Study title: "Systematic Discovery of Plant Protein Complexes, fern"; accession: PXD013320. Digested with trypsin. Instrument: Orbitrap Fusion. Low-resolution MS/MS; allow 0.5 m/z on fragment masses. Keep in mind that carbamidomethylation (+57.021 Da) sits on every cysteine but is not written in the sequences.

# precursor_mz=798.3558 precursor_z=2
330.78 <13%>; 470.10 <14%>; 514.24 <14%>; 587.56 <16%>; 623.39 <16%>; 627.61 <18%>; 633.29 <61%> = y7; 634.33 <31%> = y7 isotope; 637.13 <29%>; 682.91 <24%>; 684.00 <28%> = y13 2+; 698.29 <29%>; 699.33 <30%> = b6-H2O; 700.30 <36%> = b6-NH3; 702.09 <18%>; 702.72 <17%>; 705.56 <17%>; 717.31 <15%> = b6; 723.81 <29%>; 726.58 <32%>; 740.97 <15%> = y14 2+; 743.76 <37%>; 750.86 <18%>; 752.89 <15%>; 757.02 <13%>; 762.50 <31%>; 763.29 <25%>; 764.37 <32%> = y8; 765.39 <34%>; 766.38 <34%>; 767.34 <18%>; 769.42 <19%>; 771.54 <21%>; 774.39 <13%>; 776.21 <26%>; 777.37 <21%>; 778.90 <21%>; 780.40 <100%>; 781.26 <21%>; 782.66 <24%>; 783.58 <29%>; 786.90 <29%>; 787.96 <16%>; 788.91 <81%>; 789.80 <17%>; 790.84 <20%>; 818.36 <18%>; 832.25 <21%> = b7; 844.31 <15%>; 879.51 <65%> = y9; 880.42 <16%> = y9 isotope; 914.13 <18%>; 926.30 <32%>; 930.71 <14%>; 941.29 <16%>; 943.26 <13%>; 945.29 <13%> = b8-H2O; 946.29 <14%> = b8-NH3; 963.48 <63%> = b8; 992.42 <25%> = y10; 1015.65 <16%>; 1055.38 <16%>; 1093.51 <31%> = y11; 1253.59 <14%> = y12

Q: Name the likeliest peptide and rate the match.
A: DNLCTLDMPSTGGSK, probability 0.99

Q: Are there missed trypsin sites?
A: Missed sites: 0.

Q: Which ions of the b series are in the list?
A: b6, b7 and b8.